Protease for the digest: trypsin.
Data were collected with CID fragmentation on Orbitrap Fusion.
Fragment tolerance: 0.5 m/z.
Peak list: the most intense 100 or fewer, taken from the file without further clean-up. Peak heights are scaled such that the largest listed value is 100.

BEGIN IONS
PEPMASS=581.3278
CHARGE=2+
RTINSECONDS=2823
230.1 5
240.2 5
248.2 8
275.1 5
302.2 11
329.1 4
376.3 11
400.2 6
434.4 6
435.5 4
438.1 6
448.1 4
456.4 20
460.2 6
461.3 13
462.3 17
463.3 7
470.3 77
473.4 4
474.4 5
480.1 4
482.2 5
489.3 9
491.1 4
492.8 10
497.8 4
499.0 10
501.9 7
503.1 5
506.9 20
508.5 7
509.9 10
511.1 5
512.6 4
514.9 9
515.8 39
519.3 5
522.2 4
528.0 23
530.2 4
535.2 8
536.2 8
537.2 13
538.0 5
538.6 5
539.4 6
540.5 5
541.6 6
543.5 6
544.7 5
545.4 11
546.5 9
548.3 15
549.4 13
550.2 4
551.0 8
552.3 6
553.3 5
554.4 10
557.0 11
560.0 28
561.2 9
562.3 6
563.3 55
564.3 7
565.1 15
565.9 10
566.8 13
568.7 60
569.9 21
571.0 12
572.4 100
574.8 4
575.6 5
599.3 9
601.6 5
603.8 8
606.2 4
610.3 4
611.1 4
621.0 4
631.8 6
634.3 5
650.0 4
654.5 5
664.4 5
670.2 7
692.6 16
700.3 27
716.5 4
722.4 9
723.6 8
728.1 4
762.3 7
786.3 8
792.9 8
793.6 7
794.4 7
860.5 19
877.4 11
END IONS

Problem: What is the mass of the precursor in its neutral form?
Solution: 1160.641 Da, which is the difference m/z − 1.00728 multiplied by 2.

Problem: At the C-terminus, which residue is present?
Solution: The residue is leucine or isoleucine (L/I).

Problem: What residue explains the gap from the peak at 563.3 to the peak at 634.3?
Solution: The spacing of 71.0 matches alanine (A), whose residue mass is 71.0.

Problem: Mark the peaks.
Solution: 302.2 [y2], 462.3 [y3], 563.3 [y4], 634.3 [y5], 762.3 [y6], 400.2 [b2], 599.3 [b4], 700.3 [b5], 860.5 [b6], 515.8 [b7^2], 572.4 [parent-H2O^2], 463.3 [y3 isotope], 564.3 [y4 isotope]

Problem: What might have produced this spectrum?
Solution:
1) (+229.16)-VAQATC(+57.02)K(+42.01)L, probability 0.99

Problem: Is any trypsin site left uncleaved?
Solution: No missed cleavages.

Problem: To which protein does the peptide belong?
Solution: Hydroxymethylglutaryl-CoA lyase, mitochondrial (HMGCL, P35914), residues 318 to 325.